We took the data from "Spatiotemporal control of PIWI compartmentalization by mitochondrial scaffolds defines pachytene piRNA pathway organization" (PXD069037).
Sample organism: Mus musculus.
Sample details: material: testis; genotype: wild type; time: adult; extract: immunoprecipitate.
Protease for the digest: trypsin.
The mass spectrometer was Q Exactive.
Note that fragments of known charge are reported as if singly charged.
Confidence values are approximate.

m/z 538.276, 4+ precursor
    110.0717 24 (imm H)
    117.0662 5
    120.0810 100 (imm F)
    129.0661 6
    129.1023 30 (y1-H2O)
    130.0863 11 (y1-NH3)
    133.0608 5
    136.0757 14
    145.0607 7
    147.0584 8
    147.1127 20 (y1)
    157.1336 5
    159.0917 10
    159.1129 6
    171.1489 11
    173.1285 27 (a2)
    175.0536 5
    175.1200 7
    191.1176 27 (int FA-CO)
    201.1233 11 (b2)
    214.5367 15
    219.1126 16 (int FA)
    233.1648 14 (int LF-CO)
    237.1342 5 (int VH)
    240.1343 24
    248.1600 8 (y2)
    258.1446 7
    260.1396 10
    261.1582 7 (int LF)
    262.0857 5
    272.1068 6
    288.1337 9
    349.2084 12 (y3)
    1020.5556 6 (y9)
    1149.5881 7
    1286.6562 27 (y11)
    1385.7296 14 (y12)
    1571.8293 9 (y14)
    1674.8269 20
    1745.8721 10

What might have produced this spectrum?
SLFAC[Carbamidomethyl]SVVHEGLHNHLTTK (prob. 99%)

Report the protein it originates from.
Ig-like domain-containing protein (Q9D8L4), residues 447 to 465; number of other genes with the same peptide: 3.